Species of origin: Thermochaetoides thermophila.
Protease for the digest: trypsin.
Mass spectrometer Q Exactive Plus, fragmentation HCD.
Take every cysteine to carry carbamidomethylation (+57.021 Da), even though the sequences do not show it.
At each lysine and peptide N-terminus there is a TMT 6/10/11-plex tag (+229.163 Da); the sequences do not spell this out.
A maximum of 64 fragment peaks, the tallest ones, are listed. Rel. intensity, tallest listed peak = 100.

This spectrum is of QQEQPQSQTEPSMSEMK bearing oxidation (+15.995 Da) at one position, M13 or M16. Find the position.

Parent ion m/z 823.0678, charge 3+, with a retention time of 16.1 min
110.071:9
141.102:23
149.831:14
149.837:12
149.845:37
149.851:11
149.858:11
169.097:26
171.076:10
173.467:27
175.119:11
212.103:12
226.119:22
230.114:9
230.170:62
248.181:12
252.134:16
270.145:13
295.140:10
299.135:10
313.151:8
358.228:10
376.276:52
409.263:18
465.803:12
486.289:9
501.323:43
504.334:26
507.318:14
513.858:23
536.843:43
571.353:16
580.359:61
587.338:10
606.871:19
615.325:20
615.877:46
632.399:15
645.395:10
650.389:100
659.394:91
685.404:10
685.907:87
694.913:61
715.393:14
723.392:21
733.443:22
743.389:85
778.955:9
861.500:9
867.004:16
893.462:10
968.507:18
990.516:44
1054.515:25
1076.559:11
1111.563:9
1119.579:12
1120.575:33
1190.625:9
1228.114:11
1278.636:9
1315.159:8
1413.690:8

y2 at 507.318 and y4 at 723.392 can be matched with the modification on M13, but not with it on M16. site: M13 | peptide: QQEQPQSQTEPSM[Oxidation]SEMK.

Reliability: almost certain, 99%
Fragment ions: 743.39 -> b4; 230.17 -> cleaved tag; 376.28 -> y1; 990.52 -> y7-CH4SO; 1054.52 -> y7; 723.39 -> y4; 615.33 -> b3; 968.51 -> b6; 507.32 -> y2; 715.39 -> a4; 358.23 -> b1; 893.46 -> y6-CH4SO; 587.34 -> a3; 486.29 -> b2; 1413.69 -> b10